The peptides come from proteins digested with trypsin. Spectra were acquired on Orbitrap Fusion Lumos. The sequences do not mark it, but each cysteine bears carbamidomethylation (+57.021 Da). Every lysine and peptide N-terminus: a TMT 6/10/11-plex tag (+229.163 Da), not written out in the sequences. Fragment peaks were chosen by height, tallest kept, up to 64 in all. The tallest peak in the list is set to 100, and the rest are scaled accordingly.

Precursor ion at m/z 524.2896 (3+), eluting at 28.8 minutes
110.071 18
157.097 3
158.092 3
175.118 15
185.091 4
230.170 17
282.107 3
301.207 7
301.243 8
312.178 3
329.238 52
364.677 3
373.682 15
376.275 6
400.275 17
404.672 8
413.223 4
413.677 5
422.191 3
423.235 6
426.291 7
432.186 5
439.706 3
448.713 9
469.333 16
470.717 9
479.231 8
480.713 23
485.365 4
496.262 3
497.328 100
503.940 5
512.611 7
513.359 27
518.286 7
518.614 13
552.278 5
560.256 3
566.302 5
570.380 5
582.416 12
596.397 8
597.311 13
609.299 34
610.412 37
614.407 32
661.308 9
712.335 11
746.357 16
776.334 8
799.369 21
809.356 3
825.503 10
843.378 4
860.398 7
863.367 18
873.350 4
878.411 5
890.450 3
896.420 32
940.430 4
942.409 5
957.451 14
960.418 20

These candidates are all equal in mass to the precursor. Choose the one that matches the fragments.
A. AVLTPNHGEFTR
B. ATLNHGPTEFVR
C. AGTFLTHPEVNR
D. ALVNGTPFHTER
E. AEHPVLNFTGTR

A, sequence AVLTPNHGEFTR.

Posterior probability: 99%
Identified fragments: 609.299 (y5), 614.407 (b4), 513.359 (b3), 110.071 (immonium H), 230.170 (tag ion), 400.275 (b2), 746.357 (y6), 373.682 (y6²⁺), 175.118 (y1), 957.451 (y8), 518.614 (precursor-NH3³⁺), 825.503 (b6), 470.717 (y8-NH3²⁺), 596.397 (b4-H2O), 479.231 (y8²⁺), 301.207 (b1), 860.398 (y7), 518.286 (precursor-H2O³⁺), 423.235 (y3), 552.278 (y4), 566.302 (b9-NH3²⁺), 940.430 (y8-NH3), 843.378 (y7-NH3), 485.365 (a3), 158.092 (y1-NH3), 422.191 (y7-NH3²⁺), 364.677 (y6-H2O²⁺)